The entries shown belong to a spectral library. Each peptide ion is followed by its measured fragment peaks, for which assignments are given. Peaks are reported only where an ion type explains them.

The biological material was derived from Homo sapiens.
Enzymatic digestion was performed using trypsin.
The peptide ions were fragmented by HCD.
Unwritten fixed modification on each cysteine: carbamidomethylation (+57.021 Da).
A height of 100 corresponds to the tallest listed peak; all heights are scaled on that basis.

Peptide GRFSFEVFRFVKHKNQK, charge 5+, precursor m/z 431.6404
(120.081, 100) "imm. F",
(129.102, 30) "y1-H2O",
(197.103, 27) "b2-NH3",
(214.130, 18) "b2",
(327.688, 19) "y5(2+)",
(361.198, 12) "b3",
(389.213, 11) "y3",
(420.235, 16) "a4",
(444.594, 13) "y10(3+)",
(448.230, 49) "b4",
(477.618, 31) "y11(3+)",
(517.310, 13) "y4",
(520.632, 37) "y12(3+)",
(567.303, 12) "a5",
(569.655, 11) "y13(3+)",
(595.298, 18) "b5",
(654.369, 15) "y5",
(666.394, 10) "y10(2+)",
(715.922, 8) "y11(2+)"
Posterior probability: 99%

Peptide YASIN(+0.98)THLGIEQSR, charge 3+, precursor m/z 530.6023
(102.055, 9) "imm. E",
(110.071, 19) "imm. H",
(136.076, 100) "imm. Y",
(175.119, 26) "y1",
(207.112, 51) "a2",
(216.099, 9) "int QS",
(235.107, 24) "b2",
(470.254, 9) "y8(2+)",
(519.251, 10) "y4",
(520.779, 14) "y9(2+)",
(578.292, 13) "y10(2+)",
(678.349, 35) "y12(2+)",
(689.355, 39) "y6",
(713.868, 15) "y13(2+)",
(802.440, 24) "y7"
Posterior probability: 99%

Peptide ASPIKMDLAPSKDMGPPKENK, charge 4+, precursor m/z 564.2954
(102.056, 23) "imm. E",
(129.103, 85) "y1-H2O",
(130.087, 10) "y1-NH3",
(131.082, 49) "y2(2+)",
(147.113, 13) "y1",
(157.134, 27) "int LA-CO",
(159.077, 43) "b2",
(183.150, 39) "int PI-CO",
(185.129, 13) "int LA",
(211.145, 15) "int PI",
(261.156, 21) "y2",
(385.217, 12) "y7(2+)",
(443.228, 66) "y12(3+)",
(450.735, 12) "y8(2+)",
(524.778, 42) "y19(4+)",
(525.029, 51) "y19(4+) M+1",
(572.297, 11) "y10(2+)",
(615.346, 13) "y5",
(615.812, 16) "y11(2+)",
(629.324, 20) "y17(3+)",
(664.339, 100) "y12(2+)",
(699.368, 40) "y19(3+)",
(699.857, 13) "y13(2+)",
(712.397, 20) "y6",
(743.377, 10) "b7",
(769.427, 35) "y7",
(856.460, 14) "b8",
(879.431, 16) "y16(2+)",
(943.482, 16) "y17(2+)",
(1015.490, 11) "y9"
Posterior probability: 99%